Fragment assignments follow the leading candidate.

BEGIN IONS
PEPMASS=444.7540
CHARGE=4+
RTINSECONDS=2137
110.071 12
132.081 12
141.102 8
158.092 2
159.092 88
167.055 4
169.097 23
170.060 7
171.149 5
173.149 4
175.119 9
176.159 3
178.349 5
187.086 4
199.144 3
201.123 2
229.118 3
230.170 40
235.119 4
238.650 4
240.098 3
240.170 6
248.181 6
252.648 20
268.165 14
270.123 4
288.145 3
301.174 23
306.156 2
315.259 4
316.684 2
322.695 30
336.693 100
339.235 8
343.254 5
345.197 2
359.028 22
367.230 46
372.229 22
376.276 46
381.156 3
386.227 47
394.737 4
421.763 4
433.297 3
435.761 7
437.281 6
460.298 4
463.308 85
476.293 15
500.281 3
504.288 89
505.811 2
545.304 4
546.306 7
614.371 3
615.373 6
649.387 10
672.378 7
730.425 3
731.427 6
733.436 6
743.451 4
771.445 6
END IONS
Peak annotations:
mz,ion
376.276,y1+
463.308,y2+
649.387,y3+
367.230,b1+
504.288,b2+
252.648,b2++
301.174,b3++
672.378,b4+
336.693,b4++
771.445,b5+
386.227,b5++
435.761,b6++
500.281,b7++
316.684,y3-NH3++
339.235,a1+
476.293,a2+
743.451,a5+
141.102,internal PA-CO
169.097,internal PA
171.149,internal VV-CO
199.144,internal VV
201.123,internal VE-CO
229.118,internal VE
235.119,internal HP
268.165,internal PAV
306.156,internal HPA
110.071,immonium H
159.092,immonium W
230.170,whole tag
Call: (+229.16)-HHPAVVEQWSK(+229.16)
How sure: 0.99
Theoretical neutral mass: 1774.9884 Da

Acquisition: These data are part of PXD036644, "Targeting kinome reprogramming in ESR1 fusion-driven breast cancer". Organisms in this study: Homo sapiens and Mus musculus. Experimental condition: material: patient-derived xenograft tumor; clinical group: ER-positive breast cancer; fraction: 04. The proteins were cleaved with trypsin. Acquired on LTQ Orbitrap with HCD.